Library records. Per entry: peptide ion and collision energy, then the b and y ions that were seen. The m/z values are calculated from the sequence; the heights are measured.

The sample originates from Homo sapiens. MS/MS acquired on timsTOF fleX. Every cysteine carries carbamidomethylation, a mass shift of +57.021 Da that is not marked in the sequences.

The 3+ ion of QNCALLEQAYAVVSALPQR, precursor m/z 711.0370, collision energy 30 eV
400.23	100	y3
474.18	53	b4
513.31	37	y4
584.35	16	y5
587.26	49	b5
671.38	30	y6
700.34	40	b6
770.45	48	y7
772.93	8	y14++
829.39	35	b7
829.47	62	y15++
869.52	49	y8
940.56	41	y9
957.45	22	b8
1028.48	59	b9
1103.62	32	y10
1174.66	18	y11
1262.58	7	b11
1460.72	35	b13

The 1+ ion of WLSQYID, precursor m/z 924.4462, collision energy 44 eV
387.20	96	b3
410.19	59	y3
515.26	69	b4
538.25	32	y4
625.28	45	y5
678.32	100	b5
738.37	62	y6
791.41	87	b6

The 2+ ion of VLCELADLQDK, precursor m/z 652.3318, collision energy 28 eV
262.14	63	y2
390.20	14	y3
502.23	100	b4
503.28	96	y4
618.31	68	y5
686.35	54	b6
689.35	82	y6
802.43	58	y7
914.47	90	b8
931.47	75	y8
1091.50	87	y9

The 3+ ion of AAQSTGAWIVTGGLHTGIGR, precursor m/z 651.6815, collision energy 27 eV
271.14	45	b3
459.22	100	b5
503.29	42	y5
534.30	62	y11++
590.84	56	y12++
640.35	39	y6
683.88	43	y13++
719.40	71	y14++
747.91	70	y15++
776.40	43	b16++
798.44	37	y16++
841.95	62	y17++
867.48	41	y9
886.44	31	b9
968.53	26	y10
1067.60	18	y11

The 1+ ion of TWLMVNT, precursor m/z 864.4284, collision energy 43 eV
234.11	52	y2
288.13	71	b2
333.18	51	y3
401.22	100	b3
464.22	39	y4
532.26	90	b4
577.30	50	y5
631.33	82	b5
745.37	32	b6

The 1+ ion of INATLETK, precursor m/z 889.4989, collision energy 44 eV
377.20	34	y3
400.22	32	b4
490.29	100	y4
513.30	60	b5
591.33	27	y5
642.35	50	b6
662.37	45	y6
743.39	23	b7
776.41	38	y7

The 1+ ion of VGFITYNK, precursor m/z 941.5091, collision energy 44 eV
261.16	86	y2
304.17	100	b3
424.22	42	y3
518.30	44	b5
525.27	55	y4
638.35	43	y5
681.36	35	b6
785.42	56	y6
795.40	65	b7
842.44	42	y7